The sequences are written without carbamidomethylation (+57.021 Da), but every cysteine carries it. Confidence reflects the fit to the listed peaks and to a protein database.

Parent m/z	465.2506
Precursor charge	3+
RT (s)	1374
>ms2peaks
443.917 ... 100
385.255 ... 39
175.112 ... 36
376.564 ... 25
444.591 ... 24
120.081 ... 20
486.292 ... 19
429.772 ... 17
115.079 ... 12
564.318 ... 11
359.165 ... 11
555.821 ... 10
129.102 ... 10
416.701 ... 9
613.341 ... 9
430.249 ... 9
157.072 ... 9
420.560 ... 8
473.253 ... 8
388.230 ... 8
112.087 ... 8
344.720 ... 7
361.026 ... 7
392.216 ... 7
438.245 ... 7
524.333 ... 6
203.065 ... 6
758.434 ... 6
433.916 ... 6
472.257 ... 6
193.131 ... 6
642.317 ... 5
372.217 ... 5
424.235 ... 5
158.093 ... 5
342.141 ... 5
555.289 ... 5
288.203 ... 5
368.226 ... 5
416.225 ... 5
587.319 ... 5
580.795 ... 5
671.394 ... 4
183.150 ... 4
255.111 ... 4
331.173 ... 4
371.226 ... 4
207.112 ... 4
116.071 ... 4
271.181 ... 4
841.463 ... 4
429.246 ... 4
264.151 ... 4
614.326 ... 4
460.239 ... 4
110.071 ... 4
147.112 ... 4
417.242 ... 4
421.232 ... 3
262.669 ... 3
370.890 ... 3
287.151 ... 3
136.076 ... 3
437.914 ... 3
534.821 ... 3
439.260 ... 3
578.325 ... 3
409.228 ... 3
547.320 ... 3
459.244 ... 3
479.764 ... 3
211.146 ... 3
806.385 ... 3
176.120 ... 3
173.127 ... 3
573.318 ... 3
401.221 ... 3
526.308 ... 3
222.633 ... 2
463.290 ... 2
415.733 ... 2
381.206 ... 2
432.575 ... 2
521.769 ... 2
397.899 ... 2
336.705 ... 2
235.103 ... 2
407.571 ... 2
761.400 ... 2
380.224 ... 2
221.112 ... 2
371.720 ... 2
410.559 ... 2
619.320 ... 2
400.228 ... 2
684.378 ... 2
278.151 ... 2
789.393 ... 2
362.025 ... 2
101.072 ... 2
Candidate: SDRLM[Oxidation]SFRPIR (99%)
Modified residues: oxidation on M5
Chemical formula: C59H100N20O17S
Precursor mass error: +0.3 ppm
Backbone bonds with an ion: 8 of 10
Source protein: Beta-crystallin B1 (Crybb1, Q9WVJ5)
Residues: 131-141
Protein's organism: Mus musculus
Measured neutral mass: 1392.730 Da
Fragment annotation: 112.087 -> imm(R-17), 120.081 -> imm(F), 158.093 -> y(1)-17, 193.131 -> y(3)^2, 203.065 -> b(2), 262.669 -> y(4)-17^2, 271.181 -> y(4)^2, 288.203 -> y(2), 331.173 -> a(3), 342.141 -> b(3)-17, 344.720 -> y(5)^2, 359.165 -> b(3), 368.226 -> y(3)-17, 385.255 -> y(3), 388.230 -> y(6)^2, 397.899 -> y(9)^3, 443.917 -> precursor-64^3, 459.244 -> precursor-18^3, 472.257 -> b(4), 524.333 -> y(4)-17, 555.289 -> b(5)-64, 642.317 -> b(6)-64, 671.394 -> y(5)-17, 758.434 -> y(6)-17, 789.393 -> b(7)-64

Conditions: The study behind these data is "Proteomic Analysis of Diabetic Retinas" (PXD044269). The biological material was derived from Mus musculus. The protease used was trypsin. The spectra were recorded on LTQ Orbitrap Velos.